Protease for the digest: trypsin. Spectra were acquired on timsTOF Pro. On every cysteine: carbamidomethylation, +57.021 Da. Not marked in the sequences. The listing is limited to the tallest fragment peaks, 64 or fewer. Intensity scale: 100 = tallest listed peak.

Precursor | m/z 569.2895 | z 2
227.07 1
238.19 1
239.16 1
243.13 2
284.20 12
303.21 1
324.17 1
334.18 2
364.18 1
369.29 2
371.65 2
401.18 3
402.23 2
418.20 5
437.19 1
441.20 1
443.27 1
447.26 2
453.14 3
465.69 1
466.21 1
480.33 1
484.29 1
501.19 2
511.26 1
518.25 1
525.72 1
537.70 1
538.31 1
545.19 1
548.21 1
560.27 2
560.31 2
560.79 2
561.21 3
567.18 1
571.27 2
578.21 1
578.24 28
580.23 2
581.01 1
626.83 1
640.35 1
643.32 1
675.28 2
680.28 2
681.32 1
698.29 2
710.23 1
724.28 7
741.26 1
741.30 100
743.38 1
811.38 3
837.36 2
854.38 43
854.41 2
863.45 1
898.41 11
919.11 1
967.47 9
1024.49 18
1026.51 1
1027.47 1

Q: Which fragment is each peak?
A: 418.20 -> y3; 578.24 -> y4; 741.30 -> y5; 854.38 -> y6; 967.47 -> y7; 1024.49 -> y8; 284.20 -> b3; 401.18 -> y3-17; 561.21 -> y4-17; 724.28 -> y5-17; 837.36 -> y6-17; 453.14 -> internal YCE

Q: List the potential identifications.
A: LGLIYCENR
Match probability: 99%

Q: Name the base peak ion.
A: m/z 741.30: y5, the last 5 residues (YCENR), charge 1+.